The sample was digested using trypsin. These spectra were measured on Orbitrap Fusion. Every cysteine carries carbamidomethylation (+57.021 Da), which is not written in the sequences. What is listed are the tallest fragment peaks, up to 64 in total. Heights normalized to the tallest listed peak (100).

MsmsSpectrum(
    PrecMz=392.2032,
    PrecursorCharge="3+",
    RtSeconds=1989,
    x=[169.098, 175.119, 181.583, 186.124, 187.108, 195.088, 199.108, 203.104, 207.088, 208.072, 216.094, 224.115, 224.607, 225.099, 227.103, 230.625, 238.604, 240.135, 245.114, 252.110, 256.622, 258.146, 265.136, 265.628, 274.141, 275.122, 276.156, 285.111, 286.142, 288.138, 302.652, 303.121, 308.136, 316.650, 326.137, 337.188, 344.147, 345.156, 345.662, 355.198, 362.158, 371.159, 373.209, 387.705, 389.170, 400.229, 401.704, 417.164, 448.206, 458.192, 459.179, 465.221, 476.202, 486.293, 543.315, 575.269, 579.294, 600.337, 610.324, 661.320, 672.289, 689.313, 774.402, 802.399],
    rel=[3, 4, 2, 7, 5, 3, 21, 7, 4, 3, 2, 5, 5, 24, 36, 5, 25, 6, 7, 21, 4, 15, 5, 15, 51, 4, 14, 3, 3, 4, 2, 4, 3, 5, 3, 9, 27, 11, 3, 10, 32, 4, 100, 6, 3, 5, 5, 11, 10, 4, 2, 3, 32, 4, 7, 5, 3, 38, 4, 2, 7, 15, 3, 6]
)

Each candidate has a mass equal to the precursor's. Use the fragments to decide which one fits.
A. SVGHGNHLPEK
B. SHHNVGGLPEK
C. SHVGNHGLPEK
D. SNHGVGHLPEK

B, which is SHHNVGGLPEK. A count of matched b and y ions gives 8 for A, 18 for B, 11 for C and 8 for D.

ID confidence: firm
Annotation: 373.209 is y3, 600.337 is y6, 227.103 is internal PE, 362.158 is b3, 476.202 is b4, 344.147 is b3-H2O, 238.604 is b4++, 225.099 is b2, 199.108 is internal PE-CO, 252.110 is internal HN, 258.146 is y2-H2O, 689.313 is b7, 276.156 is y2, 345.156 is b7++, 448.206 is a4, 355.198 is y3-H2O, 543.315 is y5, 672.289 is b7-NH3, 802.399 is b8, 187.108 is y3++, 575.269 is b5, 401.704 is b8++, 224.115 is internal HN-CO, 316.650 is b6++, 486.293 is y4, 288.138 is b5++, 207.088 is b2-H2O, 458.192 is b4-H2O, 774.402 is a8, 308.136 is b6-NH3++, 389.170 is internal HHN, 459.179 is b4-NH3, 181.583 is b3++, 661.320 is a7